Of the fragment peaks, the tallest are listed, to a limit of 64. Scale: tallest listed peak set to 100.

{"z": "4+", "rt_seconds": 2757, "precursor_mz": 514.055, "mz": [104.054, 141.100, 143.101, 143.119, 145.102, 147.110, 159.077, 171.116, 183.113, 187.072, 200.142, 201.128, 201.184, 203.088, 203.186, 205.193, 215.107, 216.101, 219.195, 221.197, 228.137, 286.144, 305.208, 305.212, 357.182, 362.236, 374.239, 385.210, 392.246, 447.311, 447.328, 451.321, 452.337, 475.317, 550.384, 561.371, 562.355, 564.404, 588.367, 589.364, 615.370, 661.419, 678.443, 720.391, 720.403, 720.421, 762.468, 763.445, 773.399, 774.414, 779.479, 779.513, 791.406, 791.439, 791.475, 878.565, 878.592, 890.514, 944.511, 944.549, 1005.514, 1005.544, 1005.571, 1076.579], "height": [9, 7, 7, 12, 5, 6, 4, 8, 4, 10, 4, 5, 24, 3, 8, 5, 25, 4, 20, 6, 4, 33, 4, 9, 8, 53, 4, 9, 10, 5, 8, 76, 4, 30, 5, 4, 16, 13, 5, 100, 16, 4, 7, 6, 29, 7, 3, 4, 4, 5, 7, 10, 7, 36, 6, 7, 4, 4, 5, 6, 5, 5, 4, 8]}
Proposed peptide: (itraq8)-GINMAVDAVVTNLK(itraq8) - 0.99
Chemical formula: C76[13C]14H157N23[15N]2O26S
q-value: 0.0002
Labelled peaks:
y1 451.32
y2 564.40
y3 678.44
y5 878.57
b1 362.24
b2 475.32
b3 589.36
b4 720.40
b5 791.44
b6 890.51
b7 1005.54
b8 1076.58
y3-NH3 661.42
y4-NH3 762.47
b5-NH3 774.41
a2 447.33
a3 561.37
a5 763.45
int. DA-CO 159.08
int. DA 187.07
int. IN-CO 200.14
int. MA 203.09
int. TN 216.10
int. IN 228.14
int. VDAV 385.21
imm. M 104.05
whole tag 305.21

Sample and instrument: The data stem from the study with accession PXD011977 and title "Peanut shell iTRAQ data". Species: Arachis hypogaea. Experimental condition: run type: fraction series; material: shell; extract: high-pH reversed-phase peptide fraction; itraq channels: mixed treatment conditions. The protease used was trypsin. Acquired on TripleTOF 5600.